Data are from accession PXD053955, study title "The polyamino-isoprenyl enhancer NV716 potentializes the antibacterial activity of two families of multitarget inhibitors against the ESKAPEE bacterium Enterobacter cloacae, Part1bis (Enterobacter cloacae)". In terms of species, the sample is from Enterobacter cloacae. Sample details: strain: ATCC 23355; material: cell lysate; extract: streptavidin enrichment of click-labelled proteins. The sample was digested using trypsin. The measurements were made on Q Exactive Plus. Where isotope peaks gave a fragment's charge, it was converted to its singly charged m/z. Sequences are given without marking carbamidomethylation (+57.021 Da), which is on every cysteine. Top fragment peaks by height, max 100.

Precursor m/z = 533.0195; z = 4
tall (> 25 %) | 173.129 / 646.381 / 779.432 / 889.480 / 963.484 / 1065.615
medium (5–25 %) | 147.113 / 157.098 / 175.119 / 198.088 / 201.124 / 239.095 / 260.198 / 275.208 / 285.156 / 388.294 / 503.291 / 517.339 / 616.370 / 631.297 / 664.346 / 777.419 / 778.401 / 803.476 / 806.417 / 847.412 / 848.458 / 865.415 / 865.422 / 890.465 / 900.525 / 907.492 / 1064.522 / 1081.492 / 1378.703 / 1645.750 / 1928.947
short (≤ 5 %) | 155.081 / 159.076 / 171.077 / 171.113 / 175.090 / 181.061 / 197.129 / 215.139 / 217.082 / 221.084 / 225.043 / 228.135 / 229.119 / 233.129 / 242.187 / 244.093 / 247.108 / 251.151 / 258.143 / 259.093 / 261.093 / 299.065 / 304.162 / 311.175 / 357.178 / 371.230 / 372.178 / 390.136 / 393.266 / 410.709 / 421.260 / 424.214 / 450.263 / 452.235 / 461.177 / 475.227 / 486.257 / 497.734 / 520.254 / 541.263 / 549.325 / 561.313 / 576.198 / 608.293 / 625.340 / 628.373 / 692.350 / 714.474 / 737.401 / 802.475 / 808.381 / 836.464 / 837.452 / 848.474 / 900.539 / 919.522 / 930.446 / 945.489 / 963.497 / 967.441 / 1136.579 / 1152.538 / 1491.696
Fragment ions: 147.113: y1; 275.208: y2; 388.294: y3; 517.339: y4; 646.381: y5; 777.419: y6; 848.458: y7; 963.484: y8; 1064.522: y9; 1645.750: y14; 1928.947: y17; 201.124: b2; 258.143: b3; 371.230: b4; 628.373: y5-H2O; 173.129: a2; 372.178: internal EEI; 390.136: internal MEE; 421.260: internal GLIH
Top hit: SIGLIHQDNSTDAMEEIKK - 0.99
Bonds covered: 13 of 18 | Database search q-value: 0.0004 | Precursor neutral mass: 2128.049 Da | Order taken from the database: S1-I2, H6-S10